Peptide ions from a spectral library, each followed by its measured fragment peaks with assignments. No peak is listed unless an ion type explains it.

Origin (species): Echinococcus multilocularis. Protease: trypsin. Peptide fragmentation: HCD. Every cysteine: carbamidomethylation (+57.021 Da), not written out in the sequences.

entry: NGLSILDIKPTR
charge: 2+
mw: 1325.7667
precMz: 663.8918
#m/z (Th),RA,Ion
143.118,10,int. GL-CO
144.077,20,a2
171.112,8,int. GL
172.072,100,b2
173.128,18,int. LS-CO
175.119,37,y1
201.123,32,int. LS
226.155,14,int. KP
240.134,19,int. GLS-H2O
257.161,9,a3
258.144,9,int. GLS
267.145,9,b3-H2O
268.129,21,b3-NH3
285.156,78,b3
354.177,55,b4-H2O
355.159,14,b4-NH3
356.195,8,y3-NH3
372.188,26,b4
373.220,55,y3
421.757,12,y7++
429.233,8,int. SILD
467.262,13,b5-H2O
501.314,31,y4
521.819,11,y9++
614.399,85,y5
729.424,71,y6
842.509,90,y7
955.595,31,y8
1042.625,98,y9
Match probability: 0.99

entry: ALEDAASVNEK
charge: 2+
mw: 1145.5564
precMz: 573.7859
#m/z (Th),RA,Ion
84.045,25,imm. E-H2O
84.082,42,imm. K-NH3
86.097,94,imm. L/I
102.056,24,imm. E
129.102,45,y1-H2O
130.086,12,y1-NH3
147.113,20,y1
157.134,100,a2
185.129,45,b2
258.108,7,int. DAA
258.145,10,y2-H2O
373.172,7,y3-NH3
390.198,23,y3
489.267,7,y4
564.786,12,prec-H2O++
565.279,8,prec-NH3++
576.299,20,y5
647.337,14,y6
718.372,15,y7
833.401,21,y8
962.450,17,y9
Match probability: 0.99

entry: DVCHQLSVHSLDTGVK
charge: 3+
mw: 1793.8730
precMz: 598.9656
#m/z (Th),RA,Ion
129.102,54,y1-H2O
130.086,52,y1-NH3
133.043,44,imm. C(cam)
147.113,56,y1
159.077,6,int. TG
187.108,100,a2
201.122,7,int. LS
215.103,15,b2
246.181,11,y2
266.124,15,int. HQ
270.101,7,int. CH-CO
298.097,31,int. CH
303.202,7,y3
316.150,6,int. SLD
375.132,7,b3
404.250,49,y4
419.725,9,y8-H2O++
426.154,17,int. CHQ
428.731,28,y8++
453.208,9,int. HSLD
484.195,7,a4
512.193,6,b4
519.278,13,y5
530.238,6,b9-NH3++
538.752,9,b9++
573.265,8,b10-H2O++
582.266,12,b10++
632.358,15,y6
640.246,24,b5
696.320,12,b12++
710.875,11,y13++
719.392,57,y7
725.344,9,a6
737.845,7,b13-H2O++
753.337,28,b6
766.349,10,b14-H2O++
822.362,21,b7-H2O
823.354,10,b7-NH3
840.365,10,b7
856.445,21,y8
921.419,17,b8-H2O
939.423,8,b8
1042.561,10,y10
1155.626,11,y11
Match probability: 0.99

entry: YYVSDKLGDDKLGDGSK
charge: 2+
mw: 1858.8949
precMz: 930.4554
#m/z (Th),RA,Ion
129.102,42,y1-H2O
130.086,5,y1-NH3
136.076,46,imm. Y
147.112,9,y1
187.108,4,int. VS
234.144,7,y2
244.128,10,int. DK
263.139,4,int. YV
291.166,32,y3
299.139,100,a2
302.134,4,int. VSD
313.150,4,int. SDK-H2O
327.134,85,b2
331.161,9,int. SDK
406.191,8,y4
426.195,11,b3
430.229,4,int. VSDK
444.248,4,int. SDKL
445.201,4,y5-H2O
463.214,25,y5
558.292,4,y6-H2O
576.300,19,y6
616.827,9,y12++
628.254,4,b5
674.336,4,y13++
704.395,17,y7
717.856,12,y14++
758.881,5,y15-NH3++
767.390,12,y15++
819.419,20,y8
848.924,6,y16++
851.427,9,b7-H2O
869.443,14,b7
921.453,12,prec-H2O++
934.441,6,y9
973.453,7,y10-H2O
991.467,46,y10
1041.474,5,b9
1086.532,6,y11-H2O
1104.551,32,y11
1156.529,4,b10
1232.635,11,y12
1347.670,7,y13
1434.703,20,y14
1569.725,6,b14
Match probability: 0.99

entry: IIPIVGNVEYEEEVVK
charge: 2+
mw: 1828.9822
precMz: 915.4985
#m/z (Th),RA,Ion
129.103,25,y1-H2O
130.087,8,y1-NH3
136.076,10,imm. Y
147.113,18,y1
183.149,100,int. IP-CO
185.165,5,int. IV-CO
199.180,54,a2
201.123,5,int. VE-CO
211.144,79,int. IP
213.160,9,int. IV
227.175,43,b2
229.119,4,int. VE
246.181,9,y2
259.093,4,int. EE
271.141,7,int. VGN
310.213,22,int. PIV
324.228,6,b3
345.249,6,y3
367.236,6,int. PIVG
370.209,4,int. VGNV
423.297,5,int. IPIV
474.297,6,y4
481.278,6,int. PIVGN
551.201,5,int. EYEE
580.347,8,int. PIVGNV
603.338,8,y5
732.376,9,y6
802.411,13,y14++
895.440,16,y7
1006.474,4,y8-H2O
1024.482,24,y8
1123.550,10,y9
1237.583,7,y10
1294.616,38,y11
1393.686,30,y12
1506.754,4,y13
1603.806,7,y14
Match probability: 0.99